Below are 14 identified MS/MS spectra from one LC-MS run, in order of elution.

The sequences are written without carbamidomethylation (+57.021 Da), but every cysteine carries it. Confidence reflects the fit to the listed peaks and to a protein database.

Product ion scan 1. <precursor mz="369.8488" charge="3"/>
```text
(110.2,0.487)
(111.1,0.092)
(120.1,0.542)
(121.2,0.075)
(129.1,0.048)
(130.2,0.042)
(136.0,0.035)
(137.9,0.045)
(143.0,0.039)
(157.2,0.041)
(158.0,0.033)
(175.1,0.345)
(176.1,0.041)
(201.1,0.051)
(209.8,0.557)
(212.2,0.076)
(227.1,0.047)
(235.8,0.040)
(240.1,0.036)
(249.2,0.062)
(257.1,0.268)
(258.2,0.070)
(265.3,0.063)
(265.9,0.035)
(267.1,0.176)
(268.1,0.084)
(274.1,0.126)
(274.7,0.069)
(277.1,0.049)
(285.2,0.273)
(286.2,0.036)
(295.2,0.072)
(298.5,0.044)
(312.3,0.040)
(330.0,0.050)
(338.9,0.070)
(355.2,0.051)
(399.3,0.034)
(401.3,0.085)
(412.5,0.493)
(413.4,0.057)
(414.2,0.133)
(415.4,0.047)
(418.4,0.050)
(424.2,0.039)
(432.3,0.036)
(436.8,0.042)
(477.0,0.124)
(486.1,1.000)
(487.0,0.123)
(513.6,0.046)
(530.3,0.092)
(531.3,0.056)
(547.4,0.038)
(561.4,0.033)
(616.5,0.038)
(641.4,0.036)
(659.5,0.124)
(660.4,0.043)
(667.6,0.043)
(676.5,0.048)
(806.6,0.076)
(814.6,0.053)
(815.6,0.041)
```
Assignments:
  175.1 y1
  418.4 y3
  209.8 y3^2
  547.4 y4
  274.1 y4^2
  412.5 y6^2
  486.1 y7^2
  285.2 b2
  432.3 b3
  401.3 y3-17
  530.3 y4-17
  477.0 y7-18^2
  267.1 b2-18
  414.2 b3-18
  257.1 a2
  110.2 Imm-H
  120.1 Imm-F
  415.4 b3-18 iso1
Candidate peptides:
#1 HFFEESRR 0.99
Modified residues: none; Formula: C49H70N16O14; Observed mass: 1106.525 Da; Residues whose order the peaks leave open: S6-R7

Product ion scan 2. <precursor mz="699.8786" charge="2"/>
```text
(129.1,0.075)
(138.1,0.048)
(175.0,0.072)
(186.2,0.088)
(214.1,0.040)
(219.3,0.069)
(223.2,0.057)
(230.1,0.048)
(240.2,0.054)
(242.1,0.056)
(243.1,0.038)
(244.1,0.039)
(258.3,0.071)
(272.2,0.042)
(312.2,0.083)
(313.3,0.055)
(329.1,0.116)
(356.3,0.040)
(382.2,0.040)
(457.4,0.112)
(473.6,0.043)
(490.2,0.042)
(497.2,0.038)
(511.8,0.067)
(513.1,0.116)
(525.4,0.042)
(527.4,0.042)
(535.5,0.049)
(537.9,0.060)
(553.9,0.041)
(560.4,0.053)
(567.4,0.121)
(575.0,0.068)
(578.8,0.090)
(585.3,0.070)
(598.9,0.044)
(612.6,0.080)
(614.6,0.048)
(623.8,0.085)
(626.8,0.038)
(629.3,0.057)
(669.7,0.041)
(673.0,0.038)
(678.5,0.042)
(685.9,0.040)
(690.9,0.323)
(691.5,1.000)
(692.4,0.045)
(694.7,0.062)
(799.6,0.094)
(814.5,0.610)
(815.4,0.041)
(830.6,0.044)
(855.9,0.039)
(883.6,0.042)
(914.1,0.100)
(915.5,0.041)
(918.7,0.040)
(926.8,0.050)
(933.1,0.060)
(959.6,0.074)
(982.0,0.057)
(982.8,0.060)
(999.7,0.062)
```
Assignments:
  272.2 y2
  814.5 y7
  999.7 y9
  258.3 b2
  329.1 b3
  585.3 b6
  240.2 b2-18
  312.2 b3-17
  382.2 b4-18
  567.4 b6-18
  457.4 y4 or b5
  690.9 parent-18^2
  815.4 y7 iso1
Candidate peptides:
#1 QEAAGKPLFANPR 0.99
Modified residues: none; Formula: C62H99N19O18; Taxon: Methylorubrum extorquens; Observed mass: 1397.743 Da; Residues whose order the peaks leave open: Q1-E2, G5-K6, P7-N11, P12-R13

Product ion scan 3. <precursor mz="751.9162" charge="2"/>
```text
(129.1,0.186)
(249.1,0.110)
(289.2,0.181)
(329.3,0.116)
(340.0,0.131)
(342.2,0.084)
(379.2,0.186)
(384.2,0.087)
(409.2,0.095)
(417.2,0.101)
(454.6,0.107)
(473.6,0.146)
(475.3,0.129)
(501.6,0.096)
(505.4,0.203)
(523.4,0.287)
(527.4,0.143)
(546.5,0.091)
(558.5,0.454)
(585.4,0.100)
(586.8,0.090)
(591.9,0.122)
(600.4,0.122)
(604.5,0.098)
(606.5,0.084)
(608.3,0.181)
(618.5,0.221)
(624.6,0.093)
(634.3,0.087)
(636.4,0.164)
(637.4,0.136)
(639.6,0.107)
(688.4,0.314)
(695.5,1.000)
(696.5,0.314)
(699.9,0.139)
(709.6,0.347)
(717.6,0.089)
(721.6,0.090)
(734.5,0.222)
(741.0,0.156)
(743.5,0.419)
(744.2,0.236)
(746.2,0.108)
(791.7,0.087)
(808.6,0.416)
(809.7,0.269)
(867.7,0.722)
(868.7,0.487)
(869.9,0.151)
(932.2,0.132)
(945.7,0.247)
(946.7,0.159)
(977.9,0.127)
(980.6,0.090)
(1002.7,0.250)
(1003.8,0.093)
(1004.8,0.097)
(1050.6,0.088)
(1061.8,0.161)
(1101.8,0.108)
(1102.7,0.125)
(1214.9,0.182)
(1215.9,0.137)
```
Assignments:
  329.3 y3
  527.4 y5
  808.6 y8
  945.7 y9
  473.6 y9^2
  1002.7 y10
  1101.8 y11
  1214.9 y12
  608.3 y12^2
  289.2 b2
  558.5 b5
  695.5 y7 or b6
  809.7 y8 iso1
  946.7 y9 iso1
  1003.8 y10 iso1
  1215.9 y12 iso1
Candidate peptides:
#1 KCLVGHLPAPTPGR 0.99
Modified residues: only the fixed ones; Formula: C66H111N21O17S; Observed mass: 1501.818 Da; Residues whose order the peaks leave open: K1-C2, L7-A9, P10-T11, P12-R14

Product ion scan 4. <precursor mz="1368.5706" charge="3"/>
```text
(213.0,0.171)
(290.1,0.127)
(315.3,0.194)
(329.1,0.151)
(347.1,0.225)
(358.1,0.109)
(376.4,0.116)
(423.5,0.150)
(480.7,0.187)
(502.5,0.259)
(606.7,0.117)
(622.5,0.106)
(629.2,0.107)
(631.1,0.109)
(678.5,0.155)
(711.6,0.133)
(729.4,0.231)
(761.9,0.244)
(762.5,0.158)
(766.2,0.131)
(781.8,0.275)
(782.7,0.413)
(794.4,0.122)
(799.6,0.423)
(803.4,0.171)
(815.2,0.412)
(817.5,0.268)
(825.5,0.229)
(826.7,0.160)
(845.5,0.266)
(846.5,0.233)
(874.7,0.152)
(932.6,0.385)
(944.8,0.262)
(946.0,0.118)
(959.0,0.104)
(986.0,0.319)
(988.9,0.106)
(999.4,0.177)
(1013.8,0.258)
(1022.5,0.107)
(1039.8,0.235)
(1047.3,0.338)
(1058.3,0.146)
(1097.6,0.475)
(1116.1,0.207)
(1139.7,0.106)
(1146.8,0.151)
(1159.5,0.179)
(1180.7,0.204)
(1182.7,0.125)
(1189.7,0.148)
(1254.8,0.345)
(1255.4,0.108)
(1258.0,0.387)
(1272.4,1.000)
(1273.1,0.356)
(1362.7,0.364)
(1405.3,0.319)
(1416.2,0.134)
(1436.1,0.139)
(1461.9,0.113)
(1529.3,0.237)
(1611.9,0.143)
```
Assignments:
  290.1 y3
  502.5 y5
  932.6 y9
  1047.3 y10
  1039.8 b19^2
  1254.8 b23^2
  1529.3 b28^2
  622.5 b5-17
  1362.7 parent-18^3
Candidate peptides:
#1 RGDFYAAGTPRPASDETREDEADAHEPDDGDEEPDAAE 0.90
Modified residues: none; Formula: C167H243N49O73; Taxon: Methylorubrum extorquens; Observed mass: 4102.690 Da; Residues whose order the peaks leave open: R1-E19, D20-D23, A24-D28, G30-E33, P34-D35, A36-E38

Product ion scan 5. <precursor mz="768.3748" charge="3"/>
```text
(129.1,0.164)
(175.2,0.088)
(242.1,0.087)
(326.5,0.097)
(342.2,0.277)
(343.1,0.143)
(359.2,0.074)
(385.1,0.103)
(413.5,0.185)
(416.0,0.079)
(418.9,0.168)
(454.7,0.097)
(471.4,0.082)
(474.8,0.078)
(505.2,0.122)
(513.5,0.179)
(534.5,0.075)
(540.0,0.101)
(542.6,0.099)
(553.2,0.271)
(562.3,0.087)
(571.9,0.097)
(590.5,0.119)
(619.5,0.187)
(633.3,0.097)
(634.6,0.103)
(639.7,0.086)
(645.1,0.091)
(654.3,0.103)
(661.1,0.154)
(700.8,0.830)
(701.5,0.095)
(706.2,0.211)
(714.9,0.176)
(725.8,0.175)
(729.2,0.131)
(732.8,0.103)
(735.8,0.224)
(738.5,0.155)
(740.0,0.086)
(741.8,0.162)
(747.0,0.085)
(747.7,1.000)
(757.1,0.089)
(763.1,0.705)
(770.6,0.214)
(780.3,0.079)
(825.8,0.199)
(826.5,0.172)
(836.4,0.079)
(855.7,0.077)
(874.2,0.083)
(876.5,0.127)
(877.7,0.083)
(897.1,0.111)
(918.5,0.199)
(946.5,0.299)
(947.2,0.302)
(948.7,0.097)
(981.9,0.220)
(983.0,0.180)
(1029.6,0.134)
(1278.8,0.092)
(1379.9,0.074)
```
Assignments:
  175.2 y1
  619.5 y5
  747.7 y6
  876.5 y7
  947.2 y8
  639.7 y12^2
  725.8 y14^2
  825.8 y16^2
  981.9 y20^2
  700.8 y21^3
  342.2 b3
  413.5 b4
  654.3 b7
  542.6 b12^2
  836.4 b9-18
  505.2 b11-18^2
  634.6 b14-18^2
  826.5 a9
  877.7 y7 iso1
Candidate peptides:
#1 M(ox)GHAGAIISATGDSAAEKAEIMR 0.99
Modified residues: oxidation on M1; Formula: C94H159N29O34S2; Taxon: Methylorubrum extorquens; Observed mass: 2302.103 Da; Residues whose order the peaks leave open: M1-G2, G5-I7, I8-S9, A10-T11, D13-A15, A19-M22

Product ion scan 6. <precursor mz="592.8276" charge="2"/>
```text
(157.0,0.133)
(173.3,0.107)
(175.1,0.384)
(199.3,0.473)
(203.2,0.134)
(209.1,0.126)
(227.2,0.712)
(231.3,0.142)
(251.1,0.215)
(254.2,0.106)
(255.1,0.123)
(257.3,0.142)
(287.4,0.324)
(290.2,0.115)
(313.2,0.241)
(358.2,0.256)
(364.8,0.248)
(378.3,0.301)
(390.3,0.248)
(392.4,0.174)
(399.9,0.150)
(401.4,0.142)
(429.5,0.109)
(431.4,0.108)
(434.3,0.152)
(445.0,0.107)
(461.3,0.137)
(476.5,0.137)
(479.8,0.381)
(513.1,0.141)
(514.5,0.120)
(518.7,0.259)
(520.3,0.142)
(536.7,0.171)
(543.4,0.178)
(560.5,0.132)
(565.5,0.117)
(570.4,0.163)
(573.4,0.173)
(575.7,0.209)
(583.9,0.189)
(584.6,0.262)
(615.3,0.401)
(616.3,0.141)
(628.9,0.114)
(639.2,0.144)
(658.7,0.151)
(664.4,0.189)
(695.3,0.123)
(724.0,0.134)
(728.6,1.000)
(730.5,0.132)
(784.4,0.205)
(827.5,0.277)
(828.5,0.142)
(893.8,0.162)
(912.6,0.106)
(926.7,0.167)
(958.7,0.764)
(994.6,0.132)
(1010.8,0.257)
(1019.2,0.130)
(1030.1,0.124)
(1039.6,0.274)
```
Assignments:
  175.1 y1
  290.2 y2
  514.5 y4
  615.3 y5
  728.6 y6
  364.8 y6^2
  827.5 y7
  958.7 y8
  479.8 y8^2
  227.2 b2
  358.2 b3
  570.4 b5
  209.1 b2-18
  199.3 a2
  583.9 parent-18^2
  616.3 y5 iso1
  828.5 y7 iso1
Candidate peptides:
#1 ILMVLTSHDR 0.99
Modified residues: none; Formula: C51H89N15O15S; Taxon: Methylorubrum extorquens; Observed mass: 1183.641 Da; Residues whose order the peaks leave open: S7-H8

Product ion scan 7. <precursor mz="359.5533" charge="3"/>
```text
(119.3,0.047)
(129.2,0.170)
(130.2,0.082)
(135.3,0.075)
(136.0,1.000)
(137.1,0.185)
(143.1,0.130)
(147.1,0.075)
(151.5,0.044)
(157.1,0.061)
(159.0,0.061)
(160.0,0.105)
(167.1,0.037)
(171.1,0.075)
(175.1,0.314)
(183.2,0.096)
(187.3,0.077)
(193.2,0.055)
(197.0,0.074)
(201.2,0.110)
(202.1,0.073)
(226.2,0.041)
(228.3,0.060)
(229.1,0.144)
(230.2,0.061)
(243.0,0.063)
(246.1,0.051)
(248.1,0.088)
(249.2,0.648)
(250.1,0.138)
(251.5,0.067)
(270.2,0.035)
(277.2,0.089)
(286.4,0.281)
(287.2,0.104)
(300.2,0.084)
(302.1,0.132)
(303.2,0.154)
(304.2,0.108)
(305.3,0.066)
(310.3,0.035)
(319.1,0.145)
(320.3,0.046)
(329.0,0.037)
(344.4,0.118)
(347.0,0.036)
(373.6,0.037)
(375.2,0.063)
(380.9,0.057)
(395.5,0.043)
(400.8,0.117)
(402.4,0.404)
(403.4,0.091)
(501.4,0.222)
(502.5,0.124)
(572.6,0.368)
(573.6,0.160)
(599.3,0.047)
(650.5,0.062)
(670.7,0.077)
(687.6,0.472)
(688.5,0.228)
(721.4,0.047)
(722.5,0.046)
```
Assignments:
  175.1 y1
  303.2 y2
  402.4 y3
  501.4 y4
  572.6 y5
  687.6 y6
  344.4 y6^2
  400.8 y7^2
  277.2 b2
  249.2 a2
  136.0 Imm-Y
  403.4 y3 iso1
  573.6 y5 iso1
  688.5 y6 iso1
Candidate peptides:
#1 LYLDAVVKR 0.99
Modified residues: none; Formula: C50H85N13O13; Observed mass: 1075.638 Da; Residues whose order the peaks leave open: L1-Y2

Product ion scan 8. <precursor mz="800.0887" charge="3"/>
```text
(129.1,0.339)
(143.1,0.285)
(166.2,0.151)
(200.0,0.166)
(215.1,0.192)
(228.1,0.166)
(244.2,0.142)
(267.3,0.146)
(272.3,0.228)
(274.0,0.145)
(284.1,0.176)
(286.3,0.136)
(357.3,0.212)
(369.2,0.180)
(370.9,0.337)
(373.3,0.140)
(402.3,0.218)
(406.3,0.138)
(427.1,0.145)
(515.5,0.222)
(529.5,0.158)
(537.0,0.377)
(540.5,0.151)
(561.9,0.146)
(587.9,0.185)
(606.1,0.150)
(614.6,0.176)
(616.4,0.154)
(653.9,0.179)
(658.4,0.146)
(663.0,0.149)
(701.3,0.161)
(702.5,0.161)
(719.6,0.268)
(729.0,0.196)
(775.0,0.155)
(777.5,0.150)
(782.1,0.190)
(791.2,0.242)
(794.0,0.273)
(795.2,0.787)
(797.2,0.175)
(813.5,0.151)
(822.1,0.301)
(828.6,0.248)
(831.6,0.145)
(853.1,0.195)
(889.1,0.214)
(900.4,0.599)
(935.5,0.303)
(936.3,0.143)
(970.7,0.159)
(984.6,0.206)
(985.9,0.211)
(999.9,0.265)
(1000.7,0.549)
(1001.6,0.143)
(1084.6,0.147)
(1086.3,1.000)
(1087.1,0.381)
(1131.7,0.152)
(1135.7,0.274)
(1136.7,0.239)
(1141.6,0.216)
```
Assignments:
  166.2 y2^2
  900.4 y17^2
  935.5 y18^2
  999.9 y19^2
  1086.3 y21^2
  1135.7 y22^2
  228.1 b2
  701.3 b14^2
  984.6 b10-17
  614.6 y11^2 or y5
Candidate peptides:
#1 KVTAEAGCAIIGQTAELAPADRR 0.90
Modified residues: only the fixed ones; Formula: C100H172N32O34S; Taxon: Methylorubrum extorquens; Observed mass: 2397.244 Da; Residues whose order the peaks leave open: T3-A4, G7-T14, A15-D21

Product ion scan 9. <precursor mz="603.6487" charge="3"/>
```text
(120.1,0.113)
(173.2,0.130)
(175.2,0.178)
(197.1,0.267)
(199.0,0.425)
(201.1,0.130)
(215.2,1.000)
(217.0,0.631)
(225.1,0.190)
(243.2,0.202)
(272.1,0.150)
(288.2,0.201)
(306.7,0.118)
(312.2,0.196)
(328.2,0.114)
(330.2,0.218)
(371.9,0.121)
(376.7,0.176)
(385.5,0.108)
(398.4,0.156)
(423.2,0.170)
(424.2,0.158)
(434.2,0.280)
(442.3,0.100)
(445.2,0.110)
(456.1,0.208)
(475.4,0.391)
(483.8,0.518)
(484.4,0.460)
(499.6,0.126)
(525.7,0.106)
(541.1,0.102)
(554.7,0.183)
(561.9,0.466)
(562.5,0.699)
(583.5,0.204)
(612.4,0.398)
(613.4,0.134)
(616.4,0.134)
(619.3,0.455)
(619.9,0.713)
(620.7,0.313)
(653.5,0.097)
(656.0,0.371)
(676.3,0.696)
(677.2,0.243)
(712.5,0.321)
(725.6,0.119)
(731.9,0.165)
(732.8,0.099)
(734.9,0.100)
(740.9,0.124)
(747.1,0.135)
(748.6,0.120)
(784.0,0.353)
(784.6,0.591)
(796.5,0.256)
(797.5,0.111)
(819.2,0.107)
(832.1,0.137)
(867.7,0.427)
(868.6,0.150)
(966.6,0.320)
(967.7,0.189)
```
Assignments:
  175.2 y1
  475.4 y3
  612.4 y4
  725.6 y5
  796.5 y6
  867.7 y7
  966.6 y8
  483.8 y8^2
  561.9 y10^2
  619.3 y11^2
  676.3 y12^2
  784.0 y14^2
  243.2 b2
  330.2 b3
  312.2 b3-18
  215.2 a2
  613.4 y4 iso1
  797.5 y6 iso1
  868.6 y7 iso1
  967.7 y8 iso1
Candidate peptides:
#1 ELSELDGVVAAIHHYR 0.99
Modified residues: none; Formula: C80H125N23O25; Taxon: Methylorubrum extorquens; Observed mass: 1807.924 Da; Residues whose order the peaks leave open: E1-L2, G7-V8, H14-Y15

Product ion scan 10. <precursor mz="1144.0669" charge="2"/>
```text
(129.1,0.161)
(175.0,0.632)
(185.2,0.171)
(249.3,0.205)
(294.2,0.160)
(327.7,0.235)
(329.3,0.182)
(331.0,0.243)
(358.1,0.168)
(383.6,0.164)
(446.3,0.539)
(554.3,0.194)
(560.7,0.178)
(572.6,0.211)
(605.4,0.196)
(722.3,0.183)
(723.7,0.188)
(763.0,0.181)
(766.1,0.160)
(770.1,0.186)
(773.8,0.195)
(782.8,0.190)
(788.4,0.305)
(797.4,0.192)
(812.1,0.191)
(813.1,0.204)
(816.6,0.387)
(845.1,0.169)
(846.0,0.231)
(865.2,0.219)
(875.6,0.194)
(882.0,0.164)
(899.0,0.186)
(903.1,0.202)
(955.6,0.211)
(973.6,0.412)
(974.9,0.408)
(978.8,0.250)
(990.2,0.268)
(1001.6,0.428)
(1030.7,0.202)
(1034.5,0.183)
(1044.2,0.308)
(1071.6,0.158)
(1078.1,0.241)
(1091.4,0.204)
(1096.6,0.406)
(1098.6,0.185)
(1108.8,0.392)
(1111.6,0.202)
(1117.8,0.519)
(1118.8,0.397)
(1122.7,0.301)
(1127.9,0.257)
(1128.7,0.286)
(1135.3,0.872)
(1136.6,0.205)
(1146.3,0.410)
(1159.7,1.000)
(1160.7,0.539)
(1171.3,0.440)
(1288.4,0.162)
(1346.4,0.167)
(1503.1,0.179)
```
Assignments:
  175.0 y1
  446.3 y4
  1159.7 y10
  331.0 b4
  572.6 b6
  816.6 b8
  1128.7 b11
  554.3 b6-18
  1111.6 b11-17
  788.4 a8
  1135.3 parent-18^2
  1160.7 y10 iso1
Candidate peptides:
#1 SGDAKLEDLAQPMEQIDGTLR 0.90
Modified residues: none; Formula: C95H159N27O36S; Observed mass: 2286.119 Da; Residues whose order the peaks leave open: S1-A4, K5-L6, E7-D8, L9-Q11, P12-D17, G18-L20

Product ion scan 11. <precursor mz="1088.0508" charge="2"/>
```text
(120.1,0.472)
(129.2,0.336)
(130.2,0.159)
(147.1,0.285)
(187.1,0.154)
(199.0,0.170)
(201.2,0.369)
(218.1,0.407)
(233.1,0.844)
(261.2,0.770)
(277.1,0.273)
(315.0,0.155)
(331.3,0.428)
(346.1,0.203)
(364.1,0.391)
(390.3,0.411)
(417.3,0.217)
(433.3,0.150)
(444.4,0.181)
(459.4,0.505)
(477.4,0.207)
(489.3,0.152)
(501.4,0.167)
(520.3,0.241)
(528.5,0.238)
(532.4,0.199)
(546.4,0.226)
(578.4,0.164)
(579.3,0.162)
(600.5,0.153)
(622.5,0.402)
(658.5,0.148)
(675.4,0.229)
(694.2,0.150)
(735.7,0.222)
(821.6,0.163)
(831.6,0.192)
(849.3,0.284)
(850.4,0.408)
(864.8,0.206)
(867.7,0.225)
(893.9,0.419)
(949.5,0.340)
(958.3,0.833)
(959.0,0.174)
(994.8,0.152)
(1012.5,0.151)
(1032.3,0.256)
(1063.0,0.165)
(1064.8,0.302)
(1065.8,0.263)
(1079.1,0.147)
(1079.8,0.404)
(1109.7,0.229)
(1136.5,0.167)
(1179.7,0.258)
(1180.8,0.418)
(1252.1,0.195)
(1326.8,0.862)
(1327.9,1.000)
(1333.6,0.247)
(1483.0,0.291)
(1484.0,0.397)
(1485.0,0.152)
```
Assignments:
  147.1 y1
  218.1 y2
  331.3 y3
  459.4 y4
  622.5 y5
  735.7 y6
  1064.8 y9
  1179.7 y10
  1326.8 y11
  1483.0 y13
  893.9 y16^2
  958.3 y17^2
  261.2 b2
  390.3 b3
  477.4 b4
  849.3 b8
  129.2 y1-18
  546.4 b5-18
  675.4 b6-18
  831.6 b8-18
  233.1 a2
  821.6 a8
  1079.1 parent-18^2
  120.1 Imm-F
Candidate peptides:
#1 LFESSEGVFDAEEIYKLAK 0.99
Modified residues: none; Formula: C100H151N21O33; Observed mass: 2174.087 Da; Residues whose order the peaks leave open: L1-F2, S5-E6, G7-V8, A11-E13

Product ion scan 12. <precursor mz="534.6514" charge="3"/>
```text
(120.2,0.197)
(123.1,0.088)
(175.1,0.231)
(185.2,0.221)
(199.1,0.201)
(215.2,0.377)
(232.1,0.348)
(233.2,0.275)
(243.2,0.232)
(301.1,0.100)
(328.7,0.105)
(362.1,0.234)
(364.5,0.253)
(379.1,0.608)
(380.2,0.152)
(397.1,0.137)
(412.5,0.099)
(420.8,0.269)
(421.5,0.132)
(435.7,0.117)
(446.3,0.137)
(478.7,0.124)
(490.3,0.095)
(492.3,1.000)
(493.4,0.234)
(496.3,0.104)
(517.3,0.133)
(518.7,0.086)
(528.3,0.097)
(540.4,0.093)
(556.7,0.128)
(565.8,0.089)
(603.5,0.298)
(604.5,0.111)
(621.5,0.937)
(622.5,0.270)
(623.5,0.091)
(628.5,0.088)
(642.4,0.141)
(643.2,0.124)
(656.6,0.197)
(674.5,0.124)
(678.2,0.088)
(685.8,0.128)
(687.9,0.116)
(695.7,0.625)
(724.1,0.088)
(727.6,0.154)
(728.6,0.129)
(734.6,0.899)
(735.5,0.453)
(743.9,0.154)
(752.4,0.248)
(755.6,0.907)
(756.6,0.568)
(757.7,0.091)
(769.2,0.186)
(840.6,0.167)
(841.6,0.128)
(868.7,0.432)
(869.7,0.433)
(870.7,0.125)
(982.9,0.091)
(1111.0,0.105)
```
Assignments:
  175.1 y1
  232.1 y2
  379.1 y3
  492.3 y4
  621.5 y5
  734.6 y6
  695.7 y12^2
  752.4 y13^2
  642.4 b6
  755.6 b7
  868.7 b8
  215.2 y2-17
  185.2 a2
  603.5 b11-18^2 or y5-18
  120.2 Imm-F
  380.2 y3 iso1
  493.4 y4 iso1
  622.5 y5 iso1
  735.5 y6 iso1
  756.6 b7 iso1
Candidate peptides:
#1 VIDRTGLILEIFGR 0.99
Modified residues: none; Formula: C73H124N20O20; Taxon: Methylorubrum extorquens; Observed mass: 1600.932 Da; Residues whose order the peaks leave open: D3-G6

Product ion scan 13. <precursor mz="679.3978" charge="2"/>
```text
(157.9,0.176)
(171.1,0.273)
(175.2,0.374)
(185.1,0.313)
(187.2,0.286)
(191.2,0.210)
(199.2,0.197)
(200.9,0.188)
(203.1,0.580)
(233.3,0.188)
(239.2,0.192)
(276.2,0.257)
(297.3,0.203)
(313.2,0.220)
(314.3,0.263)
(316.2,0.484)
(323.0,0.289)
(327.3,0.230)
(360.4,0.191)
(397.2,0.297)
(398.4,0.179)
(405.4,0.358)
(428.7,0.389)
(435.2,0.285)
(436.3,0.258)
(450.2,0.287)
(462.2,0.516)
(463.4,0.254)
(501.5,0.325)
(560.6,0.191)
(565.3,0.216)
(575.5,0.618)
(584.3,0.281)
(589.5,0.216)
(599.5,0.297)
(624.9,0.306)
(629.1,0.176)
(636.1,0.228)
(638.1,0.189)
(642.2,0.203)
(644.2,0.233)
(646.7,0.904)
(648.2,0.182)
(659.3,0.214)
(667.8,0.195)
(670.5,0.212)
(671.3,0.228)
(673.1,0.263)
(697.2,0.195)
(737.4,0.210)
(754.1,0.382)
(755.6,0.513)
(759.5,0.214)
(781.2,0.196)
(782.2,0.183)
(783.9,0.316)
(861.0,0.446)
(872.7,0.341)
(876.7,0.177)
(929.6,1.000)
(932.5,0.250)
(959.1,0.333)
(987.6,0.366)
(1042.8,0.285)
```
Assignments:
  276.2 y2
  405.4 y3
  462.2 y4
  575.5 y5
  646.7 y6
  759.5 y7
  872.7 y8
  929.6 y9
  1042.8 y10
  644.2 y12^2
  203.1 b2
  316.2 b3
  599.5 b6
  185.1 b2-18
  175.2 y1 or a2
  670.5 parent-18^2
Candidate peptides:
#1 AMILGLLAIGETR 0.99
Modified residues: none; Formula: C60H108N16O17S; Observed mass: 1356.781 Da; Residues whose order the peaks leave open: T12-R13

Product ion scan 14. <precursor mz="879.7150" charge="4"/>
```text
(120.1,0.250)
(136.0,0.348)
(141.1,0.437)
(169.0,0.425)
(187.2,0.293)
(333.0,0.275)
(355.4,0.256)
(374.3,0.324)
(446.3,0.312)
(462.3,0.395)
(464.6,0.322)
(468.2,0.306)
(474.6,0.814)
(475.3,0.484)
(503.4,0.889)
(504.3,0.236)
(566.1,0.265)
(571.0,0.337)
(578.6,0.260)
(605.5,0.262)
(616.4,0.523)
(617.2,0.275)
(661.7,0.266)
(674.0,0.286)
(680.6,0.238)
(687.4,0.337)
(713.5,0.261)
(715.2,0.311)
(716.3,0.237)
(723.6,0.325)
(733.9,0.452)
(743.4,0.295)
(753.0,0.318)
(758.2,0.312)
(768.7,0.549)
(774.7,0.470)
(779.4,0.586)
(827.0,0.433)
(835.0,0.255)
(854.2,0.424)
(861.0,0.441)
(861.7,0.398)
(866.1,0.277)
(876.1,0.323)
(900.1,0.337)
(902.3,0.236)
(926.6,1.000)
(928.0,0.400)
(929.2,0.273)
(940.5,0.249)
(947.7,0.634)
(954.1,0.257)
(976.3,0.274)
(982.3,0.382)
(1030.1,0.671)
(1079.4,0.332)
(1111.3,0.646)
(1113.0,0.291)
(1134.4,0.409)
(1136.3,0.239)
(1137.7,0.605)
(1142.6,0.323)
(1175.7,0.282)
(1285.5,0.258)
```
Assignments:
  333.0 y3
  446.3 y4
  503.4 y5
  616.4 y6
  779.4 y7
  947.7 y9
  1175.7 y11
  1134.4 y21^2
  1111.3 y31^3
  1079.4 b10
  674.0 b13^2
  723.6 b14^2
  866.1 b16^2
  1285.5 b24^2
  1113.0 b21-18^2 or b21-17^2
  120.1 Imm-F
  136.0 Imm-Y
  504.3 y5 iso1
Candidate peptides:
#1 ANPEALAQHFGLPVERGPDEIVDLPAYLGLTGR 0.90
Modified residues: none; Formula: C158H247N43O48; Observed mass: 3514.831 Da; Residues whose order the peaks leave open: A1-N2, P3-F10, G11-L12, E15-R16, G17-V22, D23-L24, P25-A26, T31-R33

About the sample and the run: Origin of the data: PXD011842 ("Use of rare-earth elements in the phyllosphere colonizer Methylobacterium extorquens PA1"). Species sampled: Methylorubrum extorquens PA1. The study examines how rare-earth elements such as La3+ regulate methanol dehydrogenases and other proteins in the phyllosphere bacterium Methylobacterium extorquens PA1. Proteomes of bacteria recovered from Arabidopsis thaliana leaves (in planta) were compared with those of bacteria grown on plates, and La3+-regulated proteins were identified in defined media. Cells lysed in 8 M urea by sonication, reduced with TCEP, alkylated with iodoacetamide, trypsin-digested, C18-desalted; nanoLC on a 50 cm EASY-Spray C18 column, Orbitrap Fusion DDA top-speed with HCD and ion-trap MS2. Conditions of this sample: strain: PA1; material: bacterial cells. Proteolytic enzyme: trypsin. Data were collected with HCD fragmentation on Orbitrap Fusion. Fragment m/z values are accurate only to about 0.5.